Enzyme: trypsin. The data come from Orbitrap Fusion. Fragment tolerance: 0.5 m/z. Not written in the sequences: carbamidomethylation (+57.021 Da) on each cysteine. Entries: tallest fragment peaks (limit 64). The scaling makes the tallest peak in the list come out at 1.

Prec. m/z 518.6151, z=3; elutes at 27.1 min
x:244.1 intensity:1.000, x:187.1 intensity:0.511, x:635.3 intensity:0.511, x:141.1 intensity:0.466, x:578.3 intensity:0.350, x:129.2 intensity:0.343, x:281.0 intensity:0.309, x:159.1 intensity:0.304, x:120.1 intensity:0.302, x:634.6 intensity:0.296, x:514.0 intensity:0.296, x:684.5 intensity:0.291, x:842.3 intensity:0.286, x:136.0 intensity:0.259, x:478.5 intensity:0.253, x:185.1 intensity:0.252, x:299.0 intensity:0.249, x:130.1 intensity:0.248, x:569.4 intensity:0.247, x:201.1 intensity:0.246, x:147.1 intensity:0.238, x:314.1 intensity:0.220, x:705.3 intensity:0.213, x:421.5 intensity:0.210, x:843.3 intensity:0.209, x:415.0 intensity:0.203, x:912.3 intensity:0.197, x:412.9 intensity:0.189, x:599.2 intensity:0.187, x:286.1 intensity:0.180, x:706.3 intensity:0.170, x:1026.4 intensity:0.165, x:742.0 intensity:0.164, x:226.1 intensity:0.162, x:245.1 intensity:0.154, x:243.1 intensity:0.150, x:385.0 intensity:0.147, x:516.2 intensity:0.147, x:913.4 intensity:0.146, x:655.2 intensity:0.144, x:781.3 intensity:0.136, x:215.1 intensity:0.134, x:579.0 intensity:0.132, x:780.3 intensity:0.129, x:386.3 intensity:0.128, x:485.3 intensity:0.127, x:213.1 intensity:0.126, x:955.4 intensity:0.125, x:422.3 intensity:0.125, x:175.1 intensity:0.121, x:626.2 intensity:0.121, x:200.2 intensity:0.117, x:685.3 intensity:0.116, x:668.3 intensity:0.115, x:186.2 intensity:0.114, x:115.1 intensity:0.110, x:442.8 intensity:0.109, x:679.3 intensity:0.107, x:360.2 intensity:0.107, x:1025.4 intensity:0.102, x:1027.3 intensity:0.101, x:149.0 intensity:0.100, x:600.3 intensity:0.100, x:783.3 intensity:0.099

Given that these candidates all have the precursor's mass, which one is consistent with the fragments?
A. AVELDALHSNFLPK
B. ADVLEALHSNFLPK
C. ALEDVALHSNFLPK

B.

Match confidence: 99%
Identified fragments: imm. F 120.1 | y1 147.1 | a2 159.1 | b2 187.1 | y2-H2O 226.1 | y2 244.1 | b3 286.1 | y8++ 478.5 | y9++ 514.0 | y10++ 578.3 | b6 or b11++ 599.2 | y11++ 635.3 | y12++ 684.5 | y6 705.3 | y13++ 742.0 | y7 842.3 | y8 955.4